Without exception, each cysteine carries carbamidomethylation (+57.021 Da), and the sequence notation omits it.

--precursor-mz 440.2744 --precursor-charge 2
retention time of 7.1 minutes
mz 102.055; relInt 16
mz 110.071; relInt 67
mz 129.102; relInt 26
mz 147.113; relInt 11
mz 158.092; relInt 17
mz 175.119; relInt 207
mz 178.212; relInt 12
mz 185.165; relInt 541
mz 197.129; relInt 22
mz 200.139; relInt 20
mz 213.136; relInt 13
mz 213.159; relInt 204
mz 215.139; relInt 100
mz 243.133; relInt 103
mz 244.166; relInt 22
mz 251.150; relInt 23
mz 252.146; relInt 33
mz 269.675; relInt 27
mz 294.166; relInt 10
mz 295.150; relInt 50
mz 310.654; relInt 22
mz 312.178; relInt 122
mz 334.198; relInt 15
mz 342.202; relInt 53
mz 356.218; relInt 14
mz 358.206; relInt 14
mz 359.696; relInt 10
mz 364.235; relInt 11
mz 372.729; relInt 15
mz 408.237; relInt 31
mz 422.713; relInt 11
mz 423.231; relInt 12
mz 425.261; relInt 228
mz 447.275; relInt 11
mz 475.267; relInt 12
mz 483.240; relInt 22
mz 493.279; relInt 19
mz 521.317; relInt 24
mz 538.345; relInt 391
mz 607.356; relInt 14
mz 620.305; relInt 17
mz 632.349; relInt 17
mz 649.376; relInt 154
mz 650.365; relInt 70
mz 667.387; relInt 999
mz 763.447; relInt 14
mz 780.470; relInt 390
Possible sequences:
  VLEIIHR - 70%
  VLEILHR - 25%
Measured neutral mass: 878.534 Da
Peaks accounted for (first sequence):
y5	667.387
a2	185.165
y4	538.345
y6	780.470
y3	425.261
y1	175.119
b2	213.159
y5-H2O	649.376
y2	312.178
internal LE	243.133
internal LE-CO	215.139
y5-NH3	650.365
immonium H	110.071
b3	342.202
y2-NH3	295.150
y3-NH3	408.237
y4++	269.675
y4-NH3	521.317
internal IH	251.150
internal EIIH	493.279
y1-NH3	158.092
immonium E	102.055
y5++	334.198
y6-NH3	763.447
internal LEI	356.218
internal IIH	364.235
y2-H2O	294.166

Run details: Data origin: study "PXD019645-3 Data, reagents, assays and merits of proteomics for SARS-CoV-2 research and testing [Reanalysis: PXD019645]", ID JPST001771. Sample conditions: material: cells. Proteolysis was carried out with trypsin. What were the spectra measured on? Orbitrap Fusion Lumos.